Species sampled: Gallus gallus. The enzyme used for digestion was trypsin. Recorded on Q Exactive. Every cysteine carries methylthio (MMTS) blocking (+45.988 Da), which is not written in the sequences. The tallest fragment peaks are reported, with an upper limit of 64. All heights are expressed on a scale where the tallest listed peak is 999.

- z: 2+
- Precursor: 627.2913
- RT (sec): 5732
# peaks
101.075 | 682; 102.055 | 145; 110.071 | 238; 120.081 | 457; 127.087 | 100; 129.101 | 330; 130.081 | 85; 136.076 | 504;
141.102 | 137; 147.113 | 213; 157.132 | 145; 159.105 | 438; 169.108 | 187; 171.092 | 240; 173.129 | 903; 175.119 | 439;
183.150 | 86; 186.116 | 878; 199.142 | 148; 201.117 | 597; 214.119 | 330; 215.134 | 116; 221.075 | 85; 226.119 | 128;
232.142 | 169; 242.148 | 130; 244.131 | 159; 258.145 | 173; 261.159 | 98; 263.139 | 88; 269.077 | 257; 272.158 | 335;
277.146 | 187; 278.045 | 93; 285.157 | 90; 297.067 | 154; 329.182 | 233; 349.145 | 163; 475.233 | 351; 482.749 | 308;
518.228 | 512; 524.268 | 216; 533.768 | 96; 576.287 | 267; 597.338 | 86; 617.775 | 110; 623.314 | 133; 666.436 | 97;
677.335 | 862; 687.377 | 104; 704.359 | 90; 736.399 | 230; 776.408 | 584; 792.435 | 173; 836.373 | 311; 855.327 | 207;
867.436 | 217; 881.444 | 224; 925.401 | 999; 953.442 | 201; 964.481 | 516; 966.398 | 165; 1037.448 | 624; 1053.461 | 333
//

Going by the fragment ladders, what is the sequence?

The precursor ion (m/z 627.2913, charge 2+) has a neutral mass of 1252.568 Da.

y series, read from the C-terminus, starting from water plus a proton (19.018):
y1 175.119: +156.101 = R
y2 232.142: +57.023 = G
y4 475.233: +243.091 = a gap that may be D + Q, or E + N, or G + W (this step gives no order)
y5 576.287: +101.054 = T
y6 677.335: +101.048 = T
y7 776.408: +99.073 = V
y8 925.401: +148.993 = C(+45.99)
y9 1053.461: +128.060 = Q
From the end of the y ladder to the whole peptide (MH+): 200.11 = a gap that may be L/I + S, or T + V (this step gives no order)

Series: b; read from: N-terminus; start: a proton (1.007):
b ion 329.182: +328.175 = a gap (residues unknown)
b ion 836.373: +507.191 = a gap (residues unknown)
Step from the last b ion to MH+ less water: 399.19 = a gap (residues unknown)

b 836.373 plus y 475.233 differs from the neutral mass plus two protons by 57.02 = G
b 836.373 plus y 232.142 differs from the neutral mass plus two protons by 186.07 = W

That gives <gap 200.11>QCVTTGWGR; these steps do not settle the rest.

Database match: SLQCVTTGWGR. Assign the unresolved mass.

- SL: calculated 200.116, observed 200.11
Peptide mass: 1252.569 Da (calculated).

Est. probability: 0.99
Peak identities:
173.13: a2
175.12: y1
232.14: y2
329.18: b3
475.23: y4
518.23: y9-H2O^2
576.29: y5
677.34: y6
776.41: y7
836.37: b8
925.40: y8
1053.46: y9